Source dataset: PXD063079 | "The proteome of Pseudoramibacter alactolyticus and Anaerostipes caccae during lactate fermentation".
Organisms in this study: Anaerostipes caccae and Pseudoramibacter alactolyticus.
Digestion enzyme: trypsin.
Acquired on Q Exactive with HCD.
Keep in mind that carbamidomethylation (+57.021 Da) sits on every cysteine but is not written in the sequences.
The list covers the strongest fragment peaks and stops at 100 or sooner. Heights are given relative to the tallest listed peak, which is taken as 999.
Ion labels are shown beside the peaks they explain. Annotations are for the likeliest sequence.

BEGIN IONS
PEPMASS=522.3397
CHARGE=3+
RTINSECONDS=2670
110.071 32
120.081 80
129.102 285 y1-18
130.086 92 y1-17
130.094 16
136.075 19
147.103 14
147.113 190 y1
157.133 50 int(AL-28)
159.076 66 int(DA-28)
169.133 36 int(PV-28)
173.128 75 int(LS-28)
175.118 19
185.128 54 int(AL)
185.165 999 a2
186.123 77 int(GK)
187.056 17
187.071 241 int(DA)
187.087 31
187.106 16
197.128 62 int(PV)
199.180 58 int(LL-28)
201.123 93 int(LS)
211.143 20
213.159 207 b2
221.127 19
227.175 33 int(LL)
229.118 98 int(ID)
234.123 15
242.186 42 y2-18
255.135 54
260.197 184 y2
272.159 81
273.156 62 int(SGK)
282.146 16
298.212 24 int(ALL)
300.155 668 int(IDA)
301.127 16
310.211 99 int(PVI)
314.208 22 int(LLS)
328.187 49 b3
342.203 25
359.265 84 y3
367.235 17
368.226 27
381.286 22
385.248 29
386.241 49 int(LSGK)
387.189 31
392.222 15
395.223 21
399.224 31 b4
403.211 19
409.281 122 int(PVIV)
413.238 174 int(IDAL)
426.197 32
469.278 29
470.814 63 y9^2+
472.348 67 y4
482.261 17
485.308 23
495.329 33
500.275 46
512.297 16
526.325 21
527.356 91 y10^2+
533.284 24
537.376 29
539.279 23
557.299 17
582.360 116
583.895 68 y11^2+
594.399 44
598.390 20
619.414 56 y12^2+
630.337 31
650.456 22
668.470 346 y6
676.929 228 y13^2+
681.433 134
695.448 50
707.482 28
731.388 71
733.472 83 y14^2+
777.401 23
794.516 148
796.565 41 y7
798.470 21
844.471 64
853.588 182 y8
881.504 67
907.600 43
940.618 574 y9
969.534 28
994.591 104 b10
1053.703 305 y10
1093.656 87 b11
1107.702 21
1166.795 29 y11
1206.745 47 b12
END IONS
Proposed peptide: VIDALLSGKPVIVLK 99%
Elemental formula: C74H133N17O19
Precursor mass error: +0.6 ppm
Explained intensity: 78%
Backbone bonds with an ion: 14 of 14
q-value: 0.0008
Organism: Pseudoramibacter alactolyticus
Neutral mass: 1563.997 Da
Residues whose order the peaks leave open: none